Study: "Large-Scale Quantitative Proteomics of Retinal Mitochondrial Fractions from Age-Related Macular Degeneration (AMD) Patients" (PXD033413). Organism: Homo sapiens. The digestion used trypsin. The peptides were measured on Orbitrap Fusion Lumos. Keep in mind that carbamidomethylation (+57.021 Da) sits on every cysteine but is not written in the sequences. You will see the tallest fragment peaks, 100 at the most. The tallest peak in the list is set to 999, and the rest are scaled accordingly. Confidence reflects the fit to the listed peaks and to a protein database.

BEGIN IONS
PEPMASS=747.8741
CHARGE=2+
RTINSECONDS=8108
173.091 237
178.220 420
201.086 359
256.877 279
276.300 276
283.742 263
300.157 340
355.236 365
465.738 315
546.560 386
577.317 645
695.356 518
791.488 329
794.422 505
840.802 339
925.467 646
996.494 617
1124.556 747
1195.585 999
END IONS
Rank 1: EAVAQAMVLEMFR - high, 99%
Modified residues: none; Chemical formula: C65H107N17O19S2; Calculated mass: 1493.7371 Da; Precursor error: -2.3 ppm; Share of listed intensity explained: 58%; Bond coverage: 7 of 12; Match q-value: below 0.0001; Measured neutral mass: 1493.734 Da
Matched peaks: 173.091 = a2 | 201.086 = b2 | 300.157 = b3 | 695.356 = y5 | 794.422 = y6 | 925.467 = y7 | 996.494 = y8 | 1124.556 = y9 | 1195.585 = y10